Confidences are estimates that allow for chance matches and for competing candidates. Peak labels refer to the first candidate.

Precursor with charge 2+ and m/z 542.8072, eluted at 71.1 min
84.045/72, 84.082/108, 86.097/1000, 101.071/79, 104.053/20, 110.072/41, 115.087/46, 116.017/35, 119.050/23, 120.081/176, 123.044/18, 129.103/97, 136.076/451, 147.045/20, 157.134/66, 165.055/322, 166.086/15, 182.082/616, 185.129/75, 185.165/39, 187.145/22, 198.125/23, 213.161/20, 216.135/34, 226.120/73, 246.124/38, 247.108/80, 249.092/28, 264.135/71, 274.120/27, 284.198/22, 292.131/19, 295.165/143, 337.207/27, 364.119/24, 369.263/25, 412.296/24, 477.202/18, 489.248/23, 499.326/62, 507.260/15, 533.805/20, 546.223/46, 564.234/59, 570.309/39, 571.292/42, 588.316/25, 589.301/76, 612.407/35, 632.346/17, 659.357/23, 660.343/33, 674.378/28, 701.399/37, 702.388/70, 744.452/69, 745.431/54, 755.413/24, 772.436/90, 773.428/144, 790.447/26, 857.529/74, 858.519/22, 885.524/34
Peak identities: 182.08 -> y1 +Y, 295.17 -> y2 +L, 292.13 -> b2 +QY, 507.26 -> b4 +SK, 790.45 -> b7 +VLA, 274.12 -> b2-H2O, 489.25 -> b4-H2O, 588.32 -> b5-H2O, 589.30 -> b5-NH3, 701.40 -> b6-H2O, 702.39 -> b6-NH3, 772.44 -> b7-H2O, 773.43 -> b7-NH3, 885.52 -> b8-H2O, 101.07 -> a1, 264.14 -> a2, 533.81 -> precursor-H2O(2+), 157.13 -> internal-LA-CO, 185.13 -> internal-LA, 185.17 -> internal-VL-CO, 198.13 -> internal-SK-H2O, 213.16 -> internal-VL, 216.14 -> internal-SK, 284.20 -> internal-VLA, 412.30 -> internal-KVLA, 84.05 -> immonium Q-NH3, 84.08 -> immonium K-NH3, 86.10 -> immonium L/I, 136.08 -> immonium Y
Assignment: QYSKVLALY (secure)
Modified residues: none
Formula: C52H81N11O14
Error: +3.1 ppm
Explained intensity: 66%
Bonds covered: 4 of 8
Protein's organism: Homo sapiens
Order not fixed by the main ion series: Q1-Y2, S3-K4, V5-A7

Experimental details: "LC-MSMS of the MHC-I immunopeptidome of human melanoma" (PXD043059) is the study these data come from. Taxon: Homo sapiens. Experimental condition: extract: MHC class I immunoprecipitated peptides. Protease digestion: not performed. Instrument for these spectra: orbitrap.